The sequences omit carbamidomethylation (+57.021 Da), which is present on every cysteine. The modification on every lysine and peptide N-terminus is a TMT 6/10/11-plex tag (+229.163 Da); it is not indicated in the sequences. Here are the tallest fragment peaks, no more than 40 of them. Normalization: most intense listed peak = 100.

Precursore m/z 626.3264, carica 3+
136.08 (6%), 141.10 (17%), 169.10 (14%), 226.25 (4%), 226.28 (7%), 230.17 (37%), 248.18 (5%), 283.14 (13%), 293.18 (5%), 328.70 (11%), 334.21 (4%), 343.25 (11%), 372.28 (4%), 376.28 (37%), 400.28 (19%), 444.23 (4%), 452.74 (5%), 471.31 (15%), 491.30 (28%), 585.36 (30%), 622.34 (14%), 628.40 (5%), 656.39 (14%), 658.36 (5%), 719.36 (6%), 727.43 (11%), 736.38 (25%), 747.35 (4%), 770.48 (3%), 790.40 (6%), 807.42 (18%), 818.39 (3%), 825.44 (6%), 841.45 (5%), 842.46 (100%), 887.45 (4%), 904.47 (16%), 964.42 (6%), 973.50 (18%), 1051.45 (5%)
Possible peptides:
  LQNAADMPANMDK (very high, 99%)
Modified residues: only the fixed ones
Intensity explained: 83%
Backbone bonds with an ion: 12 of 12
From protein: Cytosolic purine 5'-nucleotidase (NT5C2, P49902)
Neutral mass: 1875.957 Da
Order not fixed by the main ion series: none
Fragment matches: 141.10: int. PA-CO | 169.10: int. PA | 230.17: intact tag | 283.14: int. PAN | 343.25: b1 | 376.28: y1 | 444.23: y6-NH3^2 | 452.74: y6^2 | 471.31: b2 | 491.30: y2 | 585.36: b3 | 622.34: y3 | 628.40: a4 | 656.39: b4 | 719.36: y4-NH3 | 727.43: b5 | 736.38: y4 | 790.40: y5-NH3 | 807.42: y5 | 825.44: b6-NH3 | 842.46: b6 | 887.45: y6-NH3 | 904.47: y6 | 973.50: b7

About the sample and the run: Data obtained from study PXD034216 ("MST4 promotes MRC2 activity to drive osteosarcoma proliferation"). Sample organism: Homo sapiens. Sample conditions: strain: SaOS-2; material: osteosarcoma cells; tmt mix: MST4 overexpression and empty vector control, three replicates each. Proteolysis was carried out with trypsin. For these measurements the instrument was Orbitrap Fusion and fragmentation was done by HCD.